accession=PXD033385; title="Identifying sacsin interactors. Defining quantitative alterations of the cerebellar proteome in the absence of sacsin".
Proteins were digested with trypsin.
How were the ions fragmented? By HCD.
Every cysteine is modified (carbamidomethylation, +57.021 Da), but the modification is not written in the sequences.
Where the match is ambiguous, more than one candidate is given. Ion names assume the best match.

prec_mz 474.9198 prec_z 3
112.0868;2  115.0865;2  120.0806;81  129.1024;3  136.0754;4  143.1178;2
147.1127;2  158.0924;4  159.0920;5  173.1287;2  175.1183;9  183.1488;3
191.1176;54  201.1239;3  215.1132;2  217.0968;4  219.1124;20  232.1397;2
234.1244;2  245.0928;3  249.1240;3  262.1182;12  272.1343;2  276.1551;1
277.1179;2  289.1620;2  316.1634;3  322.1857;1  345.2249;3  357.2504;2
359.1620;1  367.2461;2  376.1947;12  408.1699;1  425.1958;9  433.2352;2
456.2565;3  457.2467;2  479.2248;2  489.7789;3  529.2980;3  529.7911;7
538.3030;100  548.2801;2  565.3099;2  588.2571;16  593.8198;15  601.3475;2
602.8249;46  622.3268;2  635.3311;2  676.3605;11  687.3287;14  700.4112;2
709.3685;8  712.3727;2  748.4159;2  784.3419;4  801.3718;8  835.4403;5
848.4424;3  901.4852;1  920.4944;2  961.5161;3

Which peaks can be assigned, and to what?
- y1, 175.1183
- y2, 232.1397
- y3, 289.1620
- y4, 376.1947
- y6, 622.3268
- y7, 709.3685
- y8++, 433.2352
- y9++, 489.7789
- y10++, 538.3030
- y11++, 602.8249
- y12++, 676.3605
- b2, 219.1124
- y1-NH3, 158.0924
- y2-NH3, 215.1132
- y3-NH3, 272.1343
- y4-NH3, 359.1620
- y5-H2O, 457.2467
- y8-NH3, 848.4424
- y9-NH3, 961.5161
- y10-H2O++, 529.2980
- y10-NH3++, 529.7911
- y11-H2O++, 593.8198
- a2, 191.1176
- internal FE-CO, 249.1240
- internal FE, 277.1179
- internal PLR, 367.2461
- internal PLRSF, 601.3475
- internal PLRSFV, 700.4112
- imm R-NH3, 112.0868
- imm F, 120.0806

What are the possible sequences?
AFEPLRSFVSGGR (0.99)

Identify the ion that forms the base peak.
m/z 538.3030 is due to y10++, that is, the last 10 residues (PLRSFVSGGR), charge 2+.

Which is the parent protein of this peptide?
Plexin-B2 (Plxnb2, B2RXS4, Mus musculus), residues 990 to 1002 (shared; other genes: 1).

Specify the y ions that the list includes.
y1, y2, y3, y4, y6, y7, y8, y9, y10, y11 and y12.